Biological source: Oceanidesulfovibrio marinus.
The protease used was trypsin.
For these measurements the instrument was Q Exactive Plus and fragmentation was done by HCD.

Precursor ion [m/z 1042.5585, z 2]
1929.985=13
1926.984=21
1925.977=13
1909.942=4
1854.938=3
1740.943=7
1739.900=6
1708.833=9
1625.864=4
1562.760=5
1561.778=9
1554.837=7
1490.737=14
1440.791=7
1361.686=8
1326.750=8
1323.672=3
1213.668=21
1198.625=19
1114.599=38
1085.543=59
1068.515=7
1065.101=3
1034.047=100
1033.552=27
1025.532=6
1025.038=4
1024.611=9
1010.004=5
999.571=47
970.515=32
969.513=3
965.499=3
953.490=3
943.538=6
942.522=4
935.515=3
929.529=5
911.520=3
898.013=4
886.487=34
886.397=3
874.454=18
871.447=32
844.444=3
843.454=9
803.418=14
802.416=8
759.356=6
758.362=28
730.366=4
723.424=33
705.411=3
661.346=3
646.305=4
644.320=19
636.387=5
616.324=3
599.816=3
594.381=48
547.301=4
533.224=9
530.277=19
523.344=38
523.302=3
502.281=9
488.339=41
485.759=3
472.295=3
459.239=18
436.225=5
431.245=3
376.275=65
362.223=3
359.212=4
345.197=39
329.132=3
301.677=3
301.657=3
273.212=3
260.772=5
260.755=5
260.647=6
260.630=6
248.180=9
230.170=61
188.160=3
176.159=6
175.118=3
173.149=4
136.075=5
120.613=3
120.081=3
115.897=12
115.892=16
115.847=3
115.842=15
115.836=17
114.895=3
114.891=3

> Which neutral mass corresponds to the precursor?
2083.102 Da [(m/z − 1.00728) × 2].

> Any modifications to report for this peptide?
Yes (a TMT 6/10/11-plex tag on the N-terminus and a TMT 6/10/11-plex tag on K14).

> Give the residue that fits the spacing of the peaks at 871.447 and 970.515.
The residue matching the gap of 99.068 is valine (V), residue mass 99.068.

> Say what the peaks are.
376.275 → y1 +K[TMT6plex]
523.344 → y2 +F
594.381 → y3 +A
723.424 → y4 +E
886.487 → y5 +Y
999.571 → y6 +I
1114.599 → y7 +D
1213.668 → y8 +V
1326.750 → y9 +L
1440.791 → y10 +N
1554.837 → y11 +N
1625.864 → y12 +A
345.197 → b1 +[TMT6plex]-D
459.239 → b2 +N
530.277 → b3 +A
644.320 → b4 +N
758.362 → b5 +N
871.447 → b6 +L
970.515 → b7 +V
1085.543 → b8 +D
1198.625 → b9 +I
1361.686 → b10 +Y
1490.737 → b11 +E
1561.778 → b12 +A
1708.833 → b13 +F
705.411 → y4-H2O
953.490 → b7-NH3
1068.515 → b8-NH3
431.245 → a2
502.281 → a3
616.324 → a4
730.366 → a5
843.454 → a6
942.522 → a7
1033.552 → precursor-H2O++
1034.047 → precursor-NH3++
120.081 → Imm-F
136.075 → Imm-Y
230.170 → whole tag

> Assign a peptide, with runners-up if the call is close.
[TMT6plex]-DNANNLVDIYEAFK[TMT6plex]
Estimated probability: 0.99
Other contenders: none

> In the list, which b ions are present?
b1, b2, b3, b4, b5, b6, b7, b8, b9, b10, b11, b12 and b13.

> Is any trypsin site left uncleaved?
No missed cleavages.

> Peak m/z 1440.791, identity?
The m/z 1440.791 peak is y10, meaning the last 10 residues (NLVDIYEAFK), charge 1+.

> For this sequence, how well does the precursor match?
Theory gives m/z 1042.5569; the error is then +1.6 ppm.